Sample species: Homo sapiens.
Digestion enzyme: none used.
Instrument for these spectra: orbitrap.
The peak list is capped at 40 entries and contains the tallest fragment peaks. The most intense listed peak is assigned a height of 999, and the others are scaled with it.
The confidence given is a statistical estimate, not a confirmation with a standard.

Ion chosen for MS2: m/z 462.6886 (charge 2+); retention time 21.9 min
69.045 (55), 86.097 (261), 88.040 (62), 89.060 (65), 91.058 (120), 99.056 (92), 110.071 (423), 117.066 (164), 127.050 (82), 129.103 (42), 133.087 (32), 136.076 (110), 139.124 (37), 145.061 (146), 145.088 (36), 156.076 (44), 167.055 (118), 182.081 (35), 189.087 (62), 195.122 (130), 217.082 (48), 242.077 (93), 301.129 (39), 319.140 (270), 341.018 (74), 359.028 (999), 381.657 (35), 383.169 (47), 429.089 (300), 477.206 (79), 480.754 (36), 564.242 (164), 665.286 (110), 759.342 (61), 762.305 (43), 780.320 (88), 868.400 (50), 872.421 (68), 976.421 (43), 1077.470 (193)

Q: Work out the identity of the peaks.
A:
| m/z | ion |
|---|---|
| 182.081 | y1+ +Y |
| 319.140 | y2+ +H |
| 477.206 | y4+ +SA |
| 564.242 | y5+ +S |
| 665.286 | y6+ +T |
| 780.320 | y7+ +D |
| 145.061 | b2+ +GS |
| 301.129 | y2-H2O+ |
| 762.305 | y7-H2O+ |
| 381.657 | y7-H2O++ |
| 127.050 | b2-H2O+ |
| 242.077 | b3-H2O+ |
| 117.066 | a2+ |
| 383.169 | int. SSAH |
| 88.040 | D immonium |
| 110.071 | H immonium |
| 136.076 | Y immonium |

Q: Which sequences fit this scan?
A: GSDTSSAHY [99%]

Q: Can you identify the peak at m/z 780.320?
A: m/z 780.320 is identified as y7+, representing the last 7 residues (DTSSAHY), charge 1+.

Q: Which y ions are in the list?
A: y1, y2, y4, y5, y6 and y7.

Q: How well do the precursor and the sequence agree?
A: Expected m/z 462.6883; deviation +0.6 ppm.